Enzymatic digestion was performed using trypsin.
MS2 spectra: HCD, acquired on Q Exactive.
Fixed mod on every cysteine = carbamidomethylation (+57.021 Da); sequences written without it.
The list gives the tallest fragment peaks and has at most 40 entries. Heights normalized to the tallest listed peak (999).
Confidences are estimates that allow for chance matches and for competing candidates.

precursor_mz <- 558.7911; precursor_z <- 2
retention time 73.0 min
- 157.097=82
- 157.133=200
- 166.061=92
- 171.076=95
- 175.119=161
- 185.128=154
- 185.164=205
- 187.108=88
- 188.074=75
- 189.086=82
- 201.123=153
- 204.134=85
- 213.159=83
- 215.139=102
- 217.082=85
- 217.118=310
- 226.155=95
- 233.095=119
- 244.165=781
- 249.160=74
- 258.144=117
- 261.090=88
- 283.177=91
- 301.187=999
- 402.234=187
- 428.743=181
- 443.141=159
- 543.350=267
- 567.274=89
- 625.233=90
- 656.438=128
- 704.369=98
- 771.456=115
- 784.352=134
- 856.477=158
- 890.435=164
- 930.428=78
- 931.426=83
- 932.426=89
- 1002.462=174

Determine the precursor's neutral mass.
The expression (m/z − 1.00728) × 2 evaluates to 1115.568 Da.

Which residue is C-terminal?
K, that is, lysine.

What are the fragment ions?
189.086 a2; 217.082 b2; 226.155 y2-H2O; 244.165 y2; 443.141 b4-H2O; 543.350 y5; 656.438 y6; 771.456 y7

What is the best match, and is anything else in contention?
ESEDISLVPK
ID confidence: almost certain, 99%

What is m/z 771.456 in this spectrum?
At m/z 771.456 the ion is y7, which denotes the last 7 residues (DISLVPK), charge 1+.

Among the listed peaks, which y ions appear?
y2, y5, y6 and y7.